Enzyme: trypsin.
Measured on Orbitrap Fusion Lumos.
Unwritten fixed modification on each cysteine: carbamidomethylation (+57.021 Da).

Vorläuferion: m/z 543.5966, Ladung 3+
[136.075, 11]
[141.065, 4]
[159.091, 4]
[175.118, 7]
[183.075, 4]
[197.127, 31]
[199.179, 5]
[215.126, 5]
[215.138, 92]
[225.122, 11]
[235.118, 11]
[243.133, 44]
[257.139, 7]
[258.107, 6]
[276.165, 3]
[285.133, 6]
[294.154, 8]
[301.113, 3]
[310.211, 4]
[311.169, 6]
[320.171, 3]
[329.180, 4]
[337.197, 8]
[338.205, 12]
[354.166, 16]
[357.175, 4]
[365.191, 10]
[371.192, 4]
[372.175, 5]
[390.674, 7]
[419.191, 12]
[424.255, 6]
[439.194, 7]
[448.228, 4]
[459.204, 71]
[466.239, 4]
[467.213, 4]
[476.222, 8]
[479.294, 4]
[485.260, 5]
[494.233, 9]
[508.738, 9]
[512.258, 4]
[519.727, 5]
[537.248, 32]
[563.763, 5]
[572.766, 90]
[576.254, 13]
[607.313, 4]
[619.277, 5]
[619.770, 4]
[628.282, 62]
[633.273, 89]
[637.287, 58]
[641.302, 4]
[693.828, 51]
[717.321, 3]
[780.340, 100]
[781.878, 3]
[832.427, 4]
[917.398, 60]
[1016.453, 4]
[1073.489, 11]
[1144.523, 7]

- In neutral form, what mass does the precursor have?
  It comes to 1627.768 Da, via (m/z − 1.00728) × 3.

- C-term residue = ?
  Arginine (R)

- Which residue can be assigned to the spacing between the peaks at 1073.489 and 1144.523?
  The observed gap, 71.034, agrees with the residue mass of alanine (A), 71.037.

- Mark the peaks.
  {"y1 +R": 175.118, "y2 +T": 276.165, "y3 +M(diox)": 439.194, "y4 +H": 576.254, "y5 +G": 633.273, "y6 +F": 780.340, "y6^2": 390.674, "y7 +H": 917.398, "y7^2": 459.204, "y8^2 +V": 508.738, "y9 +G": 1073.489, "y9^2": 537.248, "y10 +A": 1144.523, "y10^2": 572.766, "y11^2 +E": 637.287, "y12^2 +L": 693.828, "b2 +EL": 243.133, "b4 +LE": 485.260, "y10-18^2": 563.763, "y11-18^2": 628.282, "b2-18": 225.122, "b3-18": 338.205, "a2": 215.138, "internal-HF-28": 257.139, "internal-EAG": 258.107, "internal-HF": 285.133, "internal-GVH": 294.154, "internal-EAGV": 357.175, "internal-AGVH": 365.191, "internal-LEAG": 371.192}

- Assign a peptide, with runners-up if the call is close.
  1. ELLEAGVHFGHM(diox)TR: 90%

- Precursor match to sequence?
  Theoretical m/z = 543.5998, thus error = -6.0 ppm.

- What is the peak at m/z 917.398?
  m/z 917.398 represents y7, namely the last 7 residues (HFGHMTR), charge 1+.

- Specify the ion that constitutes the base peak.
  Ion: y6. m/z: 780.340. Corresponds to the last 6 residues (FGHMTR), charge 1+.